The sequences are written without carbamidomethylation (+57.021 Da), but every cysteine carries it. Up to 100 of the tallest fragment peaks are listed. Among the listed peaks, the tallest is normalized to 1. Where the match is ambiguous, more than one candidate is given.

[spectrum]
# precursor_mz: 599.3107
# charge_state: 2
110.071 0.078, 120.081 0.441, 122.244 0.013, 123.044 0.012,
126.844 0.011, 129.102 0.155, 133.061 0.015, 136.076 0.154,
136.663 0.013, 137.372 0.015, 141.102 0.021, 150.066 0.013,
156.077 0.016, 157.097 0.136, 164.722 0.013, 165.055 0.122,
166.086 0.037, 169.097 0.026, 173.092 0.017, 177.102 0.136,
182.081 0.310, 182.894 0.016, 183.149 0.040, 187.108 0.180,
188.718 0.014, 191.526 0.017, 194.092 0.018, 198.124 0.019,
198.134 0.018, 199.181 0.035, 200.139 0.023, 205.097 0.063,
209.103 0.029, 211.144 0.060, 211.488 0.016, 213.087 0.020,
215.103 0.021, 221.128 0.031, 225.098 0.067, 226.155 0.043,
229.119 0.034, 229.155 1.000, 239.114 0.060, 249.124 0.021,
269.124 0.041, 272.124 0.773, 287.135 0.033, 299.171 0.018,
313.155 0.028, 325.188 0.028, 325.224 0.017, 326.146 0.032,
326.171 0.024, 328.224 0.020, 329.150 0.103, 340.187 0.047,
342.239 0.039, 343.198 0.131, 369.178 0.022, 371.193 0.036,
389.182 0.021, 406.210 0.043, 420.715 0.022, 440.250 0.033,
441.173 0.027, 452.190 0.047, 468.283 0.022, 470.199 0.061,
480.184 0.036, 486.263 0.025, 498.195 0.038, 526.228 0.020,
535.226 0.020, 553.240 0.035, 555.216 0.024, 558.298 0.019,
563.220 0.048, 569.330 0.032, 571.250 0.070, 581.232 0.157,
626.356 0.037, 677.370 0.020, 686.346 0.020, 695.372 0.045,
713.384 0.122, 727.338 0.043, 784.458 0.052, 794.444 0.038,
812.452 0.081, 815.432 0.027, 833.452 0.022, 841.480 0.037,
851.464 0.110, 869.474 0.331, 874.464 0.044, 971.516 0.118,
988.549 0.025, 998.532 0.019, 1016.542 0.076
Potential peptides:
* KPELTGSVGFY	high
Modifications: none
Formula: C56H84N12O17
Theoretical neutral mass: 1196.6077 Da
Bond coverage: 8 of 10
Source protein: Prominin-like protein (CELE_M28.9, Q21571)
Position in protein: 45-55
Measured neutral mass: 1196.607 Da
Order not fixed by the main ion series: K1-P2, E3-L4
Marked peaks:
m/z 120.081: imm(F)
m/z 136.076: imm(Y)
m/z 182.081: y1
m/z 226.155: b2
m/z 329.150: y2
m/z 340.187: internal-PEL
m/z 468.283: b4
m/z 569.330: b5
m/z 626.356: b6
m/z 695.372: b7-H2O
m/z 713.384: b7
m/z 784.458: a8
m/z 794.444: b8-H2O
m/z 812.452: b8
m/z 841.480: a9
m/z 851.464: b9-H2O
m/z 869.474: b9
m/z 988.549: a10
m/z 998.532: b10-H2O
m/z 1016.542: b10

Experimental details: This sample is of Caenorhabditis elegans origin. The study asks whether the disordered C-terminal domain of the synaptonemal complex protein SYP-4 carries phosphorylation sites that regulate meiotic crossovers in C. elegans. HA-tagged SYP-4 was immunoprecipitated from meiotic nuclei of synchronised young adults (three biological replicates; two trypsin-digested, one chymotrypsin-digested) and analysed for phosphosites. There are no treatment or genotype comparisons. Sample details: strain: syp-4::ha(ie29); gfp::cosa-1(meIs8); genotype: HA-tagged SYP-4, GFP-tagged COSA-1; material: meiotic nuclei from germline; time: young adult (48 hours after L1); medium: peptone-enriched nematode growth medium with E. coli OP50; treatment: bait: anti-HA antibody (SYP-4::HA); extract: anti-HA immunoprecipitation, in-gel digestion. Cleaved with chymotrypsin.